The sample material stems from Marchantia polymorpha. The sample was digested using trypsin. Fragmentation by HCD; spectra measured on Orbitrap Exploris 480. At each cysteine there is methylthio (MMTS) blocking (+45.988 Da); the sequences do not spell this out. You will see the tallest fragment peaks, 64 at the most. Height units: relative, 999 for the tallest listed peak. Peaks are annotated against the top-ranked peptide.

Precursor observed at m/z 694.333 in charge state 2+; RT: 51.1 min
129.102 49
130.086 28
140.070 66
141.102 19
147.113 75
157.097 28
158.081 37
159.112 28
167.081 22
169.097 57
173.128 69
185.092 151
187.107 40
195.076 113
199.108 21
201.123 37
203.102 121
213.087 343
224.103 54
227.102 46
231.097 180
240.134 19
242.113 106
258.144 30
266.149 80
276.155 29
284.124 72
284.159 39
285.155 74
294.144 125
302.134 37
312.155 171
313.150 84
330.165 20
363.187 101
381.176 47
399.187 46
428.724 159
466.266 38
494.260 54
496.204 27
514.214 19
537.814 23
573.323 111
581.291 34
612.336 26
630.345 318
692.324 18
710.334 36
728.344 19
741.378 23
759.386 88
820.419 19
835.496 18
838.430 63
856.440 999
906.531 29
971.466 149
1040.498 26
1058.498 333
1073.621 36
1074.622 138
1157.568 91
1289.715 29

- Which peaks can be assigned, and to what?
  147.113 [y1 +K], 276.155 [y2 +E], 363.187 [y3 +S], 573.323 [y5 +PL], 630.345 [y6 +G], 759.386 [y7 +E], 856.440 [y8 +P], 428.724 [y8++], 971.466 [y9 +D], 1058.498 [y10 +S], 1157.568 [y11 +V], 231.097 [b2 +ET], 330.165 [b3 +V], 129.102 [y1-H2O], 130.086 [y1-NH3], 258.144 [y2-H2O], 612.336 [y6-H2O], 741.378 [y7-H2O], 838.430 [y8-H2O], 213.087 [b2-H2O], 312.155 [b3-H2O], 399.187 [b4-H2O], 514.214 [b5-H2O], 203.102 [a2], 159.112 [int VS-CO], 169.097 [int VS-H2O], 173.128 [int TV-CO], 187.107 [int VS], 199.108 [int PE-CO], 201.123 [int TV], 227.102 [int PE], 284.124 [int PEG], 302.134 [int VSD], 381.176 [int PEGP], 494.260 [int PEGPL], 581.291 [int PEGPLS]

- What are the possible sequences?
  ETVSDPEGPLSEK (0.99)

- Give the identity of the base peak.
  Identity of m/z 856.440: y8 - the last 8 residues (PEGPLSEK), charge 1+.

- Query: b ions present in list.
  b2 and b3.

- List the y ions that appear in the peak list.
  y1, y2, y3, y5, y6, y7, y8, y9, y10 and y11.

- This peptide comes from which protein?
  Uncharacterized protein (AXG93_163s1270, A0A176VCA7), residues 599 to 611.